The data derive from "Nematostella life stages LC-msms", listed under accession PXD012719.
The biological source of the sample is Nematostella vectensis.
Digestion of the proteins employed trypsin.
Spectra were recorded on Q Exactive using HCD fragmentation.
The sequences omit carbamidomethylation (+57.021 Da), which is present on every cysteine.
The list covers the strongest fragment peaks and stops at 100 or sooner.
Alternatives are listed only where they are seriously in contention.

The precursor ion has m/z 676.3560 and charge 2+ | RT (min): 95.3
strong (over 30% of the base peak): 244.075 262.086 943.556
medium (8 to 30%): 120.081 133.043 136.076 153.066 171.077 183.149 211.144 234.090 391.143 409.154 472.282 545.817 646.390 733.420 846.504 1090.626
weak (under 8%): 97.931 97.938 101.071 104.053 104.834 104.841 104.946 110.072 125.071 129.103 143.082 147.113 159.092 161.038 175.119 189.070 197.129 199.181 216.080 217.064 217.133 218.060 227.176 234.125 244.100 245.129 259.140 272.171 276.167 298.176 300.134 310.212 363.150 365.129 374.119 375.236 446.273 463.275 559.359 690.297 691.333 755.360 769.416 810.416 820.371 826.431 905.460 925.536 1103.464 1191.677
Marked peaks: 175.119 -> y1, 276.167 -> y2, 375.236 -> y3, 446.273 -> y4, 559.359 -> y5, 646.390 -> y6, 733.420 -> y7, 846.504 -> y8, 943.556 -> y9, 472.282 -> y9++, 1090.626 -> y10, 545.817 -> y10++, 1191.677 -> y11, 262.086 -> b2, 409.154 -> b3, 259.140 -> y2-NH3, 463.275 -> y9-H2O++, 244.075 -> b2-H2O, 391.143 -> b3-H2O, 133.043 -> a1, 234.090 -> a2, 183.149 -> internal PL-CO, 211.144 -> internal PL, 217.133 -> internal FP-CO, 245.129 -> internal FP, 298.176 -> internal PLS, 120.081 -> F immonium
Likeliest peptide: CTFPLSSLAVTR (confident)
Modified residues: only the fixed ones
Theoretical neutral mass: 1350.6966 Da
Precursor error: +0.6 ppm
Matched intensity: 76%
Backbone bonds with an ion: 11 of 11
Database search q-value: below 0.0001
Protein: Uncharacterized protein (NEMVEDRAFT_v1g162091, A7RRZ1)
Location: 314-325
Organism: Nematostella vectensis
Precursor neutral mass: 1350.697 Da